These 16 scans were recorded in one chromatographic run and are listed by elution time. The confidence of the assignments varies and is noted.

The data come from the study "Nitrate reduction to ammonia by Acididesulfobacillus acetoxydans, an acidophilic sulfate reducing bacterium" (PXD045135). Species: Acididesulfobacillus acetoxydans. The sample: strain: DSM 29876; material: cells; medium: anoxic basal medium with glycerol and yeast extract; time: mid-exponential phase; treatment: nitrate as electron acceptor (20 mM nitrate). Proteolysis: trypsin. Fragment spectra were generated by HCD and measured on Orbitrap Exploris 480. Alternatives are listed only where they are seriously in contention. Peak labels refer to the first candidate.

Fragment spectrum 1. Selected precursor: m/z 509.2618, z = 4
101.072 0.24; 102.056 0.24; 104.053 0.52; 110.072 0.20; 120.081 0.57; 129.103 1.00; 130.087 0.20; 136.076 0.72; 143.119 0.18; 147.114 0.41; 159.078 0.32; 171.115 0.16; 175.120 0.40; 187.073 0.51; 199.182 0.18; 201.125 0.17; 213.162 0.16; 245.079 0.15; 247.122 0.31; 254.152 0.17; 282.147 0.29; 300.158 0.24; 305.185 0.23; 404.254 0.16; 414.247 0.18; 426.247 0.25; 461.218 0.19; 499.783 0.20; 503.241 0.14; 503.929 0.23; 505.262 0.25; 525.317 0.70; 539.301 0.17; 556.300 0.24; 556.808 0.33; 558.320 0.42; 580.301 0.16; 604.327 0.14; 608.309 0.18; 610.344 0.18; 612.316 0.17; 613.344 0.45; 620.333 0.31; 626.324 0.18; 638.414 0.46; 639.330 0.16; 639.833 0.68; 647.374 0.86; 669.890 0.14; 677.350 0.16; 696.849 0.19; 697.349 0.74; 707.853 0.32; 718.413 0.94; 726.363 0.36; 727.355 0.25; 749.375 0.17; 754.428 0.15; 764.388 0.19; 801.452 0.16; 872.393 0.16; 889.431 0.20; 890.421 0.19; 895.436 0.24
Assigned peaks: y1 147.11, y5 558.32, y1-H2O 129.10, y1-NH3 130.09, b6-NH3 626.32, b11-H2O^2+ 608.31, a1 101.07, E immonium 102.06, F immonium 120.08
Peptide call: QISKGEISQFDENPDAKK
Confidence: 60%
Close rivals: something unlisted - 40%

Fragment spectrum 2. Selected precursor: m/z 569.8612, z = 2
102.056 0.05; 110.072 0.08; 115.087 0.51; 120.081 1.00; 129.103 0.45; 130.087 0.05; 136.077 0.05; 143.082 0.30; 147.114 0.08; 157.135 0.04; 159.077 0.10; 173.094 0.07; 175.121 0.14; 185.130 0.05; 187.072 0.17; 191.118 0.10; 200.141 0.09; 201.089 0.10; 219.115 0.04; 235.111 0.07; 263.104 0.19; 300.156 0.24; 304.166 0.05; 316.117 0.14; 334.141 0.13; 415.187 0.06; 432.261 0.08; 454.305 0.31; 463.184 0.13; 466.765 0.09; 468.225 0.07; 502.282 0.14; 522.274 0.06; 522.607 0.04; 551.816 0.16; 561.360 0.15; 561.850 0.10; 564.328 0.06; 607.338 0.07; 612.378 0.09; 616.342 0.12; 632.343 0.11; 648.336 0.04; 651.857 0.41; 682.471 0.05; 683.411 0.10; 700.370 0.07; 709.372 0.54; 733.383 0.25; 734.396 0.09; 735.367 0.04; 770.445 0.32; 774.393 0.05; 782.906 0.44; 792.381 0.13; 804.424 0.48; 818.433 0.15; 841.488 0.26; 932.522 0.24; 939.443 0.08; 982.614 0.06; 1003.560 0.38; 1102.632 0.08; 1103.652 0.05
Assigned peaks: y1 175.12, y7 770.45, y9 982.61, b6 682.47
Peptide call: RIVLLSPQGR
Confidence: 90%
Probable co-eluting peptide: AAFDAEVAKATAEKER (3+), giving b2 143.08, y6 733.38, y7 804.42, y8 932.52, y9 1003.56

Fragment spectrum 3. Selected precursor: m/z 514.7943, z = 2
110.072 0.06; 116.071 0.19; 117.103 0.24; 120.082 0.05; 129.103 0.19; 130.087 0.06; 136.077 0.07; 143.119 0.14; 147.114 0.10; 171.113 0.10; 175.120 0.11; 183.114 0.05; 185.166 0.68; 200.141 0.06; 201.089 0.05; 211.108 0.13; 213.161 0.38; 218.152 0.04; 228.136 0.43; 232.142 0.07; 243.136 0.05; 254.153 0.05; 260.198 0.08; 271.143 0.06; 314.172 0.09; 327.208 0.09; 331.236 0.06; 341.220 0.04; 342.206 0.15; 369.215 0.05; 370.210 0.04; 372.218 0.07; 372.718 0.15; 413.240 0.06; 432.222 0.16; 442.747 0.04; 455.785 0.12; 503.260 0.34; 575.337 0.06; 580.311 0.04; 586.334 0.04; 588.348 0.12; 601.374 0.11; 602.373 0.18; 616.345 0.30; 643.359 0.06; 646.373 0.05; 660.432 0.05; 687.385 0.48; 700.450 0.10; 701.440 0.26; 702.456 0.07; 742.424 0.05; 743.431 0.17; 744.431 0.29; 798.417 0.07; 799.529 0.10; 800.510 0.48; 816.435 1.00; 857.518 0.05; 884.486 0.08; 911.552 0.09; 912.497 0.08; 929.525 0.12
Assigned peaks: y1 175.12, y2 232.14, y4 432.22, y5 503.26, y6 616.35, y7 687.39, y8 816.44, b2 213.16, b3 342.21, b4 413.24, y8-H2O 798.42, a2 185.17, int EA 201.09, int LE 243.14, int LEA 314.17, int ALAA 327.21
Peptide call: VLEALAAEGR
Confidence: 99%

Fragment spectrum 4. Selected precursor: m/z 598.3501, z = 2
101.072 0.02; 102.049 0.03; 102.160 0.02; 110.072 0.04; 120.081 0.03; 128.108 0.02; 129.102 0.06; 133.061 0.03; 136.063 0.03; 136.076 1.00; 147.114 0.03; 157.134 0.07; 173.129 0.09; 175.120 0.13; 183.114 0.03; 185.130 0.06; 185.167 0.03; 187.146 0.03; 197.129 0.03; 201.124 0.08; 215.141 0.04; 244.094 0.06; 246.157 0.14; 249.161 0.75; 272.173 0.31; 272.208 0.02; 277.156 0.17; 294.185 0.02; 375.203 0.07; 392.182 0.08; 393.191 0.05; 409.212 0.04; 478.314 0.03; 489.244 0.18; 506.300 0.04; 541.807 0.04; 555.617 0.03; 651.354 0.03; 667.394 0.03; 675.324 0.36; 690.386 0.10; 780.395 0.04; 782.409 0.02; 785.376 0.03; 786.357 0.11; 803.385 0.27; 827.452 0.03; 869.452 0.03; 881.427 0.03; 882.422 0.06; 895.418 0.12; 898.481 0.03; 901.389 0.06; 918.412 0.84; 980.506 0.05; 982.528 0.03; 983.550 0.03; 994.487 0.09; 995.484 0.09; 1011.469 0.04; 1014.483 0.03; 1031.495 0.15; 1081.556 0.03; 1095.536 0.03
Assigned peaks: y1 147.11, y2 294.19, y6 690.39, y7 827.45, y8 898.48, y10^2+ 541.81, b2 185.13, y1-H2O 129.10, y2-NH3 277.16, a2 157.13, H immonium 110.07, F immonium 120.08
Peptide call: IALAHPEVAFK
Confidence: 90%
Probable co-eluting peptide: YLDQWNEAR (2+), giving y1 175.12, y2 246.16, y3 375.20, b3 392.18, y4 489.24, y5 675.32, y6 803.39, y7 918.41, y8 1031.50

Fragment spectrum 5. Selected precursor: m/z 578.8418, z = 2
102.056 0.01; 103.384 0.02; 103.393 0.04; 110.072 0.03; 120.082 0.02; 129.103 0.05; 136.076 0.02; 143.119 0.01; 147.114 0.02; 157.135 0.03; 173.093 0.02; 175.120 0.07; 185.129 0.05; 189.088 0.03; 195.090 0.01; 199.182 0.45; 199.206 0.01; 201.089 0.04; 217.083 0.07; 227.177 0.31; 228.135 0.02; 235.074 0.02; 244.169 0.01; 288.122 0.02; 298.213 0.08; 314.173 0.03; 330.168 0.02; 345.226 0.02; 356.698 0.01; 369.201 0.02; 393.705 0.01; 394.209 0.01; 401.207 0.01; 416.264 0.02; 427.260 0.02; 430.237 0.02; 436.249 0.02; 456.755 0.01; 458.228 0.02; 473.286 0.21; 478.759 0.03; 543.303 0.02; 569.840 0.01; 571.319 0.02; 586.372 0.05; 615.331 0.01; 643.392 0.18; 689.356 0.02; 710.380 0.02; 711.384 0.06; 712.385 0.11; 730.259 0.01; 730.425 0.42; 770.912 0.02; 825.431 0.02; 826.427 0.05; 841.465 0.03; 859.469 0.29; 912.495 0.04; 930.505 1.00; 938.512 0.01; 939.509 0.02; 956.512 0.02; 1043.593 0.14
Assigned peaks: y1 175.12, y3 345.23, y4 416.26, y5 473.29, y6 586.37, y7 643.39, y8 730.43, y9 859.47, y9^2+ 430.24, y10 930.51, y11 1043.59, b2 227.18, b3 298.21, b4 427.26, y9-H2O 841.47, y10-H2O 912.50, y10-H2O^2+ 456.76, a2 199.18, precursor-H2O^2+ 569.84, int LA-CO 157.14, int AE-CO 173.09, int LA 185.13, int ES-CO 189.09, int AE 201.09, int ES 217.08, int GIG 228.14, int AES 288.12, int LAE 314.17, int LAES 401.21, E immonium 102.06
Peptide call: ILAESGIGAGLR
Confidence: 99%

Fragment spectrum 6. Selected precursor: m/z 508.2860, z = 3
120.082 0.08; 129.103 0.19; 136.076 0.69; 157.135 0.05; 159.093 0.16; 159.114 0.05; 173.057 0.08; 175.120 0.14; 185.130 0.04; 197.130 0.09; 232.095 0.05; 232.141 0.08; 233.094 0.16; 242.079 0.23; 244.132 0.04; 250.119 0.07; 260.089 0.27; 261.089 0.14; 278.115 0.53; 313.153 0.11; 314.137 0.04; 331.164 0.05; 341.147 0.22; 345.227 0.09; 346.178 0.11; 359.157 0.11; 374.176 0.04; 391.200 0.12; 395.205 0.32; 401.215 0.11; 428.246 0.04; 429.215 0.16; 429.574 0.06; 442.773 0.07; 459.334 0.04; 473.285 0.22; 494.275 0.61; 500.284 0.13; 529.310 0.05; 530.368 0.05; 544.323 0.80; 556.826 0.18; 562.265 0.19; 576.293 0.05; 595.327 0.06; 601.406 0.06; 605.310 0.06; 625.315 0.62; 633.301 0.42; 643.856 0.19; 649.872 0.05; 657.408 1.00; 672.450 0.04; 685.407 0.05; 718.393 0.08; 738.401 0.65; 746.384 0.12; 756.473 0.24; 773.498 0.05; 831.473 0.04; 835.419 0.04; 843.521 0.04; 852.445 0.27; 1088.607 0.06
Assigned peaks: y1 175.12, y3 401.22, y4 529.31, y6 685.41, y8^2+ 442.77, y9^2+ 500.28, y10^2+ 556.83, y11^2+ 649.87, a2 197.13, W immonium 159.09
Peptide call: (-17.03)-QIWLDKAGVKPER
Confidence: 90%
Probable co-eluting peptide: YNLMVGYR (2+), giving b2 278.12, b3 391.20, y3 395.21, y4 494.28, y5 625.32, y6 738.40, y7 852.45

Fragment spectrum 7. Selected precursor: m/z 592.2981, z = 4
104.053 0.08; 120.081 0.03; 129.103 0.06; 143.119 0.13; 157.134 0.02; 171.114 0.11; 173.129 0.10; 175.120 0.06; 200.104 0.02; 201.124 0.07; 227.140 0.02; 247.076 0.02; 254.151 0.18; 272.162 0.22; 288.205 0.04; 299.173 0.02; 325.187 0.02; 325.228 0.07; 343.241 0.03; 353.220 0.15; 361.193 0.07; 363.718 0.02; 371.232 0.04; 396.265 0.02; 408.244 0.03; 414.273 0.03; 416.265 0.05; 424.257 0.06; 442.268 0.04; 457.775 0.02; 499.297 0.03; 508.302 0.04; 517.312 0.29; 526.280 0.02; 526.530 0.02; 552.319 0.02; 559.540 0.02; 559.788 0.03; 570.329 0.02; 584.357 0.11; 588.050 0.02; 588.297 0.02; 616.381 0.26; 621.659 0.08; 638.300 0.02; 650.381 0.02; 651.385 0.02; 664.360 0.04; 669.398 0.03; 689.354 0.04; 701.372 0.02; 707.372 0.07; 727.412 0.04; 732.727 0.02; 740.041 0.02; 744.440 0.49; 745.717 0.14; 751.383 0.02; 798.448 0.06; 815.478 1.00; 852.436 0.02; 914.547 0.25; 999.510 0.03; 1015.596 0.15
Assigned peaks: y1 175.12, y5^2+ 361.19, y11^2+ 689.35, y15^3+ 621.66, y16^3+ 664.36, y17^3+ 707.37, y18^3+ 745.72, y18^4+ 559.54, b2 247.08, M immonium 104.05, F immonium 120.08, y18^4+ isotope 559.79
Peptide call: MDEKSERIPLTVMDFNRER
Confidence: 90%
Probable co-eluting peptide: ALFTLTSSESK (2+), giving y6 638.30, y7 751.38, y8 852.44, y9 999.51

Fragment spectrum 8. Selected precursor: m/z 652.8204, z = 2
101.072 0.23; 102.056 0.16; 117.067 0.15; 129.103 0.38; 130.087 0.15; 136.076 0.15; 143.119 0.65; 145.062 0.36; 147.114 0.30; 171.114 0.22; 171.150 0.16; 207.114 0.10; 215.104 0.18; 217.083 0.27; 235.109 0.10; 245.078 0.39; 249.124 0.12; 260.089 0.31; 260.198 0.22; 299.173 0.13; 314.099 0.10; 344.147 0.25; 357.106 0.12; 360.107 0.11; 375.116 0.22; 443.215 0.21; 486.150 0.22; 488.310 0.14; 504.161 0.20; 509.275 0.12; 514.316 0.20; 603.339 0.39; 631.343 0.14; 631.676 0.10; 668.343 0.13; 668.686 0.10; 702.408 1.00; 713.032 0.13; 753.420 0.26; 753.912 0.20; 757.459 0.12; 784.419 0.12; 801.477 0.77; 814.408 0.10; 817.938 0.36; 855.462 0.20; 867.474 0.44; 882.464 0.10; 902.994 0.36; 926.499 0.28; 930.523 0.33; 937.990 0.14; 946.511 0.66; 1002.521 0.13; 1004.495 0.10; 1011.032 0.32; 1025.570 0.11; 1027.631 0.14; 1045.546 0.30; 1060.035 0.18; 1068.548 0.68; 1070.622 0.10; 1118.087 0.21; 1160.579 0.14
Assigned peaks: y1 147.11, y2 260.20, y4 488.31, y5 603.34, y6 702.41, y7 801.48, y8 930.52, y9 1045.55, y10 1160.58, b2 145.06, b3 260.09, b4 375.12, b5 504.16, y1-H2O 129.10, y1-NH3 130.09, b4-H2O 357.11, b5-H2O 486.15, a2 117.07, int DEV 344.15, int DDE 360.11, int DEVV 443.22, E immonium 102.06
Peptide call: SGDDEVVDEVLK
Confidence: 99%

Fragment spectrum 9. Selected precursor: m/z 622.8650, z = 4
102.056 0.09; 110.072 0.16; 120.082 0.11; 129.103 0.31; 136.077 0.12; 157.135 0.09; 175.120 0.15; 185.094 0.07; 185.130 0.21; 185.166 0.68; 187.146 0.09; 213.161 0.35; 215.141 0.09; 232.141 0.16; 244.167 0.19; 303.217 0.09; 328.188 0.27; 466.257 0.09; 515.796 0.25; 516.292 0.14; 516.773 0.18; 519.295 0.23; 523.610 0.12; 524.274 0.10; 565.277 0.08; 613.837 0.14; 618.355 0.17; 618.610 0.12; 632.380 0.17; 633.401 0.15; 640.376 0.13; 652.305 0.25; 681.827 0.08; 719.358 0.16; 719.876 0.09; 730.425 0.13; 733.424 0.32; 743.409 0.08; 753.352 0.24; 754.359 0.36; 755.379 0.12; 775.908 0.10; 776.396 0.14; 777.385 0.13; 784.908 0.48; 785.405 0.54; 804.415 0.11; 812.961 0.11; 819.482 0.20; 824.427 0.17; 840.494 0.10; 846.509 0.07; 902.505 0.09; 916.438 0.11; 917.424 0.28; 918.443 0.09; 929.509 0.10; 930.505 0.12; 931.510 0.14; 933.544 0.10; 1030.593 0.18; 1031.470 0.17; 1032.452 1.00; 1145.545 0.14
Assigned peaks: y1 175.12, y2 303.22, y4 519.30, y5 632.38, y6 733.42, y7 846.51, y8 933.54, y9 1030.59, y9^2+ 515.80, b6 633.40, b8 819.48, b16-H2O^2+ 812.96, precursor-H2O^4+ 618.36, precursor-NH3^4+ 618.61, E immonium 102.06, H immonium 110.07
Peptide call: HGIVLLGEPKETLAPSLTLSEKR
Confidence: 90%
Probable co-eluting peptide: VLDYTSFADGR (2+), giving b2 213.16, y2 232.14, b3 328.19, y5 565.28, y6 652.31, y7 753.35

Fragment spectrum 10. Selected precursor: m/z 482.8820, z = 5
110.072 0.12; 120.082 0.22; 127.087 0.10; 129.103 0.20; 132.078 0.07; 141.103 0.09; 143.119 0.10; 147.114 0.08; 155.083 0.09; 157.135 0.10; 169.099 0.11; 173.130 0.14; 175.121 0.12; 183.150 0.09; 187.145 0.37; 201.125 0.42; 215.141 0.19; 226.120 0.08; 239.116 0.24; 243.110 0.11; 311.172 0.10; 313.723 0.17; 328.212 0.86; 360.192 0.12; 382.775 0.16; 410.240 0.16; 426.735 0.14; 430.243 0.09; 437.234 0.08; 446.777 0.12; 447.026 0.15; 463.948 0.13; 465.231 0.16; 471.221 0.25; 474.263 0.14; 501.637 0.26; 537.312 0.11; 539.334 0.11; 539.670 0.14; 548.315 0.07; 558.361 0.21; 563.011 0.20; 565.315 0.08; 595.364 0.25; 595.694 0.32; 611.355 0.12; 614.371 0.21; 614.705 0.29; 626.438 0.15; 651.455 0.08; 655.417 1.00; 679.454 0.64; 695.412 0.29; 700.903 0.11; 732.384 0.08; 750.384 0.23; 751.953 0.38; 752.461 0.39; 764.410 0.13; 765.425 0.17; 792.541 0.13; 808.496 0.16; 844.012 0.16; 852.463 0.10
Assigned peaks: y1 175.12, y5 626.44, y5^2+ 313.72, y11^2+ 695.41, y11^3+ 463.95, y12^2+ 751.95, y12^3+ 501.64, y13^2+ 808.50, y13^3+ 539.33, y14^2+ 844.01, y14^3+ 563.01, y15^3+ 595.36, y16^3+ 614.37, b4 471.22, a2 201.13, int GPA 226.12, H immonium 110.07, y13^3+ isotope 539.67, y15^3+ isotope 595.69, y16^3+ isotope 614.71, y12^2+ isotope 752.46
Peptide call: DLNQVGPAILEINRNHPLIKR
Confidence: 90%
Probable co-eluting peptide: IGKLPIGIPGGVVVK (3+), giving y1 147.11, y6 558.36, y7 655.42, b7 679.45, b8 792.54

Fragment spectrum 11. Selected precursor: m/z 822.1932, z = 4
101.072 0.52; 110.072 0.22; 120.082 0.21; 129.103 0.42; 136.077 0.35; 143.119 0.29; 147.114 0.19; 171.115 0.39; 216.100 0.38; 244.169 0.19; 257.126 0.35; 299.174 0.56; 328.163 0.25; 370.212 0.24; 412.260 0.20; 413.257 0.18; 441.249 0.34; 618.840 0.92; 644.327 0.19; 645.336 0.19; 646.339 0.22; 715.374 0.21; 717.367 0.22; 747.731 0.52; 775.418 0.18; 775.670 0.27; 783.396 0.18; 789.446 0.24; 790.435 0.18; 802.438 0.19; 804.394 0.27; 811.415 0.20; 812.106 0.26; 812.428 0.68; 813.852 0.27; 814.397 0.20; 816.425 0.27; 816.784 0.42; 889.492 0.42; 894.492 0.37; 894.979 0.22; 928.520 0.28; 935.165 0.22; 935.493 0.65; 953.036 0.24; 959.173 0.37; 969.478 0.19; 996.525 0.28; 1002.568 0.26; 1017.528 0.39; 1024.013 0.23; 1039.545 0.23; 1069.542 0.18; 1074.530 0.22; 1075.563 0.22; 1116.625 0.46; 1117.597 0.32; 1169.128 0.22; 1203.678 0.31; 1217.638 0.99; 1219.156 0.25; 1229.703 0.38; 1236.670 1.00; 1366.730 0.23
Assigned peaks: y1 147.11, y8 928.52, y11 1203.68, y12 1366.73, y21^2+ 1169.13, y22^2+ 1217.64, y22^3+ 812.11, y27^3+ 935.17, y29^3+ 996.53, b2 171.12, b3 299.17, b4 412.26, y1-H2O 129.10, b19-H2O^2+ 894.98, a2 143.12, int AGGA 257.13, int QLAG 370.21, int PQKS 441.25, Q immonium 101.07, F immonium 120.08, Y immonium 136.08, y27^3+ isotope 935.49
Peptide call: AVQLAGGAAIPQKSADQAEIYGFASALRPEQK
Confidence: 90%

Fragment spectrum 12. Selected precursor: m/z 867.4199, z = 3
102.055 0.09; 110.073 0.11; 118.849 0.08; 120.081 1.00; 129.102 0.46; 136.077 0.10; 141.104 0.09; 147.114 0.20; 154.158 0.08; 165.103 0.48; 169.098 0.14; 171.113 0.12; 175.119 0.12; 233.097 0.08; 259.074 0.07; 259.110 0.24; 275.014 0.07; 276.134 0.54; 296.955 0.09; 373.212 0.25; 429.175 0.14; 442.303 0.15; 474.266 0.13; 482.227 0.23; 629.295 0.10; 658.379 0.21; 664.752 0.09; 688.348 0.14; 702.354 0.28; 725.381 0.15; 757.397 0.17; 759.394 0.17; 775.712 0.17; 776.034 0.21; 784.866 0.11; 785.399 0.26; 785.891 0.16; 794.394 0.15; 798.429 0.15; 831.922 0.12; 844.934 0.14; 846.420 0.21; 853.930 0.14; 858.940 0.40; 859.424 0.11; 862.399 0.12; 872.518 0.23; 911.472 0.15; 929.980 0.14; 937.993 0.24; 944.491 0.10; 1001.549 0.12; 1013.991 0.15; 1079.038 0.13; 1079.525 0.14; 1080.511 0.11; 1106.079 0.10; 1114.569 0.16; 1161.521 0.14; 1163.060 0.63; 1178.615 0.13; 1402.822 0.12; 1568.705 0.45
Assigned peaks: y1 147.11, y3 373.21, y6 702.35, y7 759.39, y8 846.42, y11 1161.52, y14 1568.71, y14^2+ 784.87, b2 276.13, b21^2+ 1163.06, y1-H2O 129.10, b2-NH3 259.11, int PAMESL 629.30, E immonium 102.06, F immonium 120.08, Y immonium 136.08
Peptide call: FQPAMESLKPYFGEESGIDTPEK
Confidence: 90%

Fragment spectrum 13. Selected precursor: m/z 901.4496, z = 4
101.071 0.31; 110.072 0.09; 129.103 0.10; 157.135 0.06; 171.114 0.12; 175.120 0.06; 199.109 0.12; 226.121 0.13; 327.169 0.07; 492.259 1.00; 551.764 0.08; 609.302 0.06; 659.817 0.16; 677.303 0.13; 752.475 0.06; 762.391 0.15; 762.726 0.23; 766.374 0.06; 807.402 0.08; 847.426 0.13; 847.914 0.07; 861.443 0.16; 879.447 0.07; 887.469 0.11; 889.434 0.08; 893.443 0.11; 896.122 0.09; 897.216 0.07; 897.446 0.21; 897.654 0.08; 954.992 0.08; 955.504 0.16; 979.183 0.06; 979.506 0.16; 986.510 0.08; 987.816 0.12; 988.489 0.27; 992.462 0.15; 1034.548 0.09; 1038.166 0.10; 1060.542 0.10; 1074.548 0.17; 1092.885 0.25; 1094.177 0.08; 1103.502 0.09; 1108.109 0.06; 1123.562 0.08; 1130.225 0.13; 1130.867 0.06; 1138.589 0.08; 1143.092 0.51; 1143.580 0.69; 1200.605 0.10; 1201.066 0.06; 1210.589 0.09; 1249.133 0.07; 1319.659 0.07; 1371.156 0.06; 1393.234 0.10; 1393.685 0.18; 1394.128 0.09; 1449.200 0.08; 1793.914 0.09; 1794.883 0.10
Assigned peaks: y1 175.12, y4 492.26, y20^2+ 1143.09, y20^3+ 762.39, y21^2+ 1200.61, y26^3+ 987.82, y29^3+ 1092.89, b2 199.11, b3 327.17, b12^2+ 659.82, b17-H2O^2+ 897.45, a2 171.11, int PAQHQD 677.30, Q immonium 101.07, H immonium 110.07, y20^3+ isotope 762.73
Peptide call: TPQPAFPAQHQDPPGLESLMNPRPLFEDPGYR
Confidence: 60%
Close rivals: something unlisted - 40%

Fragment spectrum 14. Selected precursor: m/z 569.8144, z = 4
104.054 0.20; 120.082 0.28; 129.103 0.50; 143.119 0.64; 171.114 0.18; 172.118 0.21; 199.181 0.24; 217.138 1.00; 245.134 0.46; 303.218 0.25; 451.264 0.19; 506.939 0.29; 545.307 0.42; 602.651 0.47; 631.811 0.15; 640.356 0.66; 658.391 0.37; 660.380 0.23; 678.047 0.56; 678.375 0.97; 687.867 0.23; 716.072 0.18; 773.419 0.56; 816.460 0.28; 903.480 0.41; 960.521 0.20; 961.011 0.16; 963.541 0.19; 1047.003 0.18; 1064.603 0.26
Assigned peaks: y5 545.31, y6 658.39, y7 773.42, y8^2+ 451.26, y16^2+ 903.48, y16^3+ 602.65, y17^3+ 640.36, y18^3+ 678.05, b2 245.13, y19-NH3^2+ 1064.60, a2 217.14, int IG-CO 143.12, int IG 171.11, M immonium 104.05, F immonium 120.08, y18^3+ isotope 678.38
Peptide call: MIIIGERINGMFKDIGEALR
Confidence: 90%

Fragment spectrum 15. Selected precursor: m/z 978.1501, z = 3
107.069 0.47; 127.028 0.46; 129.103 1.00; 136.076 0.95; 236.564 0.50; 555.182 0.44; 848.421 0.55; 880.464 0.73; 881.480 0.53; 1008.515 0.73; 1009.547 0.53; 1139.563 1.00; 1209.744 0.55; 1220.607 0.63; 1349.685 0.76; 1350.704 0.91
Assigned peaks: y8 880.46, y9 1008.52, y10 1139.56, y12 1349.69, Y immonium 136.08
Peptide call: YAAGMPIGVHEFFYPLMQGYDSVALR
Confidence: 60%
Close rivals: something unlisted - 40%

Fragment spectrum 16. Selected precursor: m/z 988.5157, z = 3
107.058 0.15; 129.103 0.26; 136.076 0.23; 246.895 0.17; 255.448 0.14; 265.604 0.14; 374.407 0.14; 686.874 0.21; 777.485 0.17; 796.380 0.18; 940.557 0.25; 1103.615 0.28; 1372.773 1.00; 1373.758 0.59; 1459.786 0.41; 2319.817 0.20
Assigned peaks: y7 777.49, y8 940.56, y9 1103.62, y12 1372.77, y12^2+ 686.87, y13 1459.79, b15^2+ 796.38, y1-H2O 129.10, Y immonium 136.08
Peptide call: GKNAFYDAQGPLELSPTAYYYIAGLLK
Confidence: 60%
Close rivals: something unlisted - 40%